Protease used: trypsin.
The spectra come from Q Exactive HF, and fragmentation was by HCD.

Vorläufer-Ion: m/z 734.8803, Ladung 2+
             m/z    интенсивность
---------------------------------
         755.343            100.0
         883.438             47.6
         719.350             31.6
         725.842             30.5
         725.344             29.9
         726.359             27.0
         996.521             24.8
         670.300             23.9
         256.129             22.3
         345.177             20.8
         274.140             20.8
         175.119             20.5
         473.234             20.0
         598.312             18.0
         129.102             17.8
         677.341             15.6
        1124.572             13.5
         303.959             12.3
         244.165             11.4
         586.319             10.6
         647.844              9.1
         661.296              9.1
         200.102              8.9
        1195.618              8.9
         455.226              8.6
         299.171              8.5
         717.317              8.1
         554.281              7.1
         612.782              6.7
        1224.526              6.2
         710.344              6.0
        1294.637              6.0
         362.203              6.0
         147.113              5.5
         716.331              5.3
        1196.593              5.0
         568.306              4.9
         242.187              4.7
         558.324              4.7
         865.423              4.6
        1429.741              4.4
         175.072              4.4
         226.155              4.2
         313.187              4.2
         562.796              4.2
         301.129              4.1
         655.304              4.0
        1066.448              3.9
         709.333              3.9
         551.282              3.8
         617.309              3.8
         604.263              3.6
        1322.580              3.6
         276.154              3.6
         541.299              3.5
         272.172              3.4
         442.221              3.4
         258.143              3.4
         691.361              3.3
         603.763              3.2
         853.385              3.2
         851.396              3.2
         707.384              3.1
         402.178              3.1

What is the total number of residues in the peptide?
14 residues long.

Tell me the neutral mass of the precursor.
It comes to 1467.746 Da, via (m/z − 1.00728) × 2.

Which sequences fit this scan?
SSVAQIKPSSGHDR
Assignment confidence: 99%

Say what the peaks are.
175.119 y1, 755.343 y7, 883.438 y8, 442.221 y8++, 996.521 y9, 1124.572 y10, 562.796 y10++, 1195.618 y11, 598.312 y11++, 647.844 y12++, 691.361 y13++, 175.072 b2, 274.140 b3, 345.177 b4, 473.234 b5, 586.319 b6, 1294.637 b13, 865.423 y8-H2O, 554.281 y10-NH3++, 256.129 b3-H2O, 455.226 b5-H2O, 568.306 b6-H2O, 558.324 a6, 726.359 precursor-NH3++, 200.102 internal-AQ, 226.155 internal-KP, 242.187 internal-IK, 258.143 internal-SVA, 299.171 internal-VAQ, 313.187 internal-AQI